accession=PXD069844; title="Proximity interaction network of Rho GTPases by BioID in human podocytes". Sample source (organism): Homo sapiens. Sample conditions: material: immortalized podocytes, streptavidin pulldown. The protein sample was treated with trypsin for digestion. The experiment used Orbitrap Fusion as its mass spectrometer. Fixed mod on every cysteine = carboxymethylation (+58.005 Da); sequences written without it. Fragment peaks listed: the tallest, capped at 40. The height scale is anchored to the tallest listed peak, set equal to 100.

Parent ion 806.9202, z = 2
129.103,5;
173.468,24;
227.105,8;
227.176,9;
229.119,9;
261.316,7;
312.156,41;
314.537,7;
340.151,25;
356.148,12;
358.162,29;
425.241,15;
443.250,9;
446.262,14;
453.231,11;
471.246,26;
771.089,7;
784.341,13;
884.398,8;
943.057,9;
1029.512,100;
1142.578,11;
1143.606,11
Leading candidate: [+27.9949]-LSELLPEEVEAEVK (30%) or LS[+27.9949]ELLPEEVEAEVK (10%) or anything else (60%)
Measured neutral mass: 1611.826 Da
Assigned peaks under the best match:
- y1-H2O, 129.103
- int(PE), 227.105
- int(LL), 227.176
- b2, 229.119
- b3-H2O, 340.151
- int(PEE), 356.148
- b3, 358.162
- a4, 443.250
- y4, 446.262
- b4-H2O, 453.231
- b4, 471.246
- y9, 1029.512